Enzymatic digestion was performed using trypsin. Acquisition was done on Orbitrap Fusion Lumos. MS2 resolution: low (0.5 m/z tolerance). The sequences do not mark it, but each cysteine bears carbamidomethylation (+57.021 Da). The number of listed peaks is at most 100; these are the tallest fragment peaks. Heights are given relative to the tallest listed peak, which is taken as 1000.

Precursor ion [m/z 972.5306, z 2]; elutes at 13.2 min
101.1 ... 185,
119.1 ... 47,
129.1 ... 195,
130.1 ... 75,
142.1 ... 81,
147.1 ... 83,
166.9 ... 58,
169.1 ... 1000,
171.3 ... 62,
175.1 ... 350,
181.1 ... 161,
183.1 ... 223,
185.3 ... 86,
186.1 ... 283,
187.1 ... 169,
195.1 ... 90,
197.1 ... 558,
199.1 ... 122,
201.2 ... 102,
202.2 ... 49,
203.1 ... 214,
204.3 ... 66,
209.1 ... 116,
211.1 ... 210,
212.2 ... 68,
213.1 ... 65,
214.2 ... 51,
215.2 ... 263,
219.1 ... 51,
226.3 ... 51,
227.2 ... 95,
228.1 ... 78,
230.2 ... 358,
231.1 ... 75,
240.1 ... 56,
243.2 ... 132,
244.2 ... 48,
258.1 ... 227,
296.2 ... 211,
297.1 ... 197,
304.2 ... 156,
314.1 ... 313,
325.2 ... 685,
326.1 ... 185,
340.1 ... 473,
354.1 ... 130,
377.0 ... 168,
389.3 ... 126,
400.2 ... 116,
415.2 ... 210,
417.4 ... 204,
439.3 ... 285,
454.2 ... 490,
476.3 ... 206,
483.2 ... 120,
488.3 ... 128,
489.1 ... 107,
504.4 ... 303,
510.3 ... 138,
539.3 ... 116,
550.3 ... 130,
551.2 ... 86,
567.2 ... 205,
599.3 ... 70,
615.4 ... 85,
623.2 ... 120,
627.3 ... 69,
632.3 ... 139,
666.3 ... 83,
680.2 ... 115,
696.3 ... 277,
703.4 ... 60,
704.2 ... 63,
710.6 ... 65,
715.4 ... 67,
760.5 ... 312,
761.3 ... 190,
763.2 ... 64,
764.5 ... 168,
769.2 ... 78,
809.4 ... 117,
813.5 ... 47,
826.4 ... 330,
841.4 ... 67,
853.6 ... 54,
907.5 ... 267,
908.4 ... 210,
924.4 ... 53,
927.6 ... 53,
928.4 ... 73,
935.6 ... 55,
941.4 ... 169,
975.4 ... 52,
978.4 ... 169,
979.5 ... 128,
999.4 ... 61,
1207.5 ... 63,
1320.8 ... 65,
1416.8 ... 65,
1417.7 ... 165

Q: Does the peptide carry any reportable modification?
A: Nope.

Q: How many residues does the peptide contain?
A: 18 residues in total.

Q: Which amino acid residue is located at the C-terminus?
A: Arginine, R.

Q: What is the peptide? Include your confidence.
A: ITQGQPLEVAFGSQVTLR [very high]

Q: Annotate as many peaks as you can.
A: 175.1 -> y1, 389.3 -> y3, 488.3 -> y4, 703.4 -> y6, 760.5 -> y7, 907.5 -> y8, 978.4 -> y9, 539.3 -> y10²⁺, 1416.8 -> y13, 215.2 -> b2, 400.2 -> b4, 599.3 -> y5-NH3, 197.1 -> b2-H2O, 325.2 -> b3-H2O, 510.3 -> b5-H2O, 710.6 -> a7, 761.3 -> y7 iso1, 979.5 -> y9 iso1

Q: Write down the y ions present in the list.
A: y1, y3, y4, y6, y7, y8, y9, y10 and y13.

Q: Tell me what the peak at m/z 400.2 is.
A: It is b4 at m/z 400.2: the first 4 residues (ITQG), charge 1+.

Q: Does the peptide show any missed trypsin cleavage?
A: No, none.

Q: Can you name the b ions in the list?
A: b2 and b4.